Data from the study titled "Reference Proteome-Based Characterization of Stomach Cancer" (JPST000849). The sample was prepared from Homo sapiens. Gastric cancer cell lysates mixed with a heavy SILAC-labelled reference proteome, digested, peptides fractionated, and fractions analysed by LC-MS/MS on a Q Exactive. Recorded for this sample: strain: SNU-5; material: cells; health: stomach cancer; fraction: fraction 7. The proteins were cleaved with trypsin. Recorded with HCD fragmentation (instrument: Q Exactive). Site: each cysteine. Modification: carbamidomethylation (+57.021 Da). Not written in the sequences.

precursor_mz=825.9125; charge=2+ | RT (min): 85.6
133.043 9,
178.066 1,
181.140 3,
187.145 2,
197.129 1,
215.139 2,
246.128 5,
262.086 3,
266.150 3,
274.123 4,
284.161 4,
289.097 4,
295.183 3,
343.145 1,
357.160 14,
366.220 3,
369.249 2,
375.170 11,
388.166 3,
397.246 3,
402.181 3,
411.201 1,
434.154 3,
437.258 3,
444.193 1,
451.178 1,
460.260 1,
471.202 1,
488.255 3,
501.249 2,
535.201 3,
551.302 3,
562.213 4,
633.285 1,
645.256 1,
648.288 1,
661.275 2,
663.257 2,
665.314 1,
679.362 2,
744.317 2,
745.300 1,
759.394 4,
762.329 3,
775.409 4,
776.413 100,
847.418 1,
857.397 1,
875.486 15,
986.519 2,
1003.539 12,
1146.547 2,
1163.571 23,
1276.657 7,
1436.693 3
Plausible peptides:
- ITCLCQVPQNAANR[Label:13C(6)]: 99%
Modifications: a heavy SILAC label on R14 | Calculated mass: 1649.8073 Da | Precursor mass error: +1.9 ppm | Matched intensity: 86% | Bonds covered: 12 of 13 | Protein match: Alanine--tRNA ligase, cytoplasmic (AARS1, P49588) | Protein positions: 899-912 | Observed mass: 1649.810 Da | Order not shown by the fragments: I1-T2
Matched peaks: imm C(cam) at 133.04, y(1) at 181.14, a(2) at 187.15, b(2)-H2O at 197.13, b(2) at 215.14, int(CL-CO) at 246.13, int(TC) at 262.09, int(CL) at 274.12, int(CQ) at 289.10, y(2) at 295.18, b(3)-H2O at 357.16, y(3) at 366.22, b(3) at 375.17, int(CQV) at 388.17, int(LCQ) at 402.18, int(PQNA) at 411.20, int(CLC) at 434.15, y(4) at 437.26, a(4) at 460.26, b(4) at 488.26, int(LCQV) at 501.25, int(TCLC) at 535.20, y(5) at 551.30, int(CLCQ) at 562.21, b(5) at 648.29, y(6) at 679.36, y(7) at 776.41, b(7)-H2O at 857.40, y(8) at 875.49, y(9)-NH3 at 986.52, y(9) at 1003.54, y(10)-NH3 at 1146.55, y(10) at 1163.57, y(11) at 1276.66, y(12) at 1436.69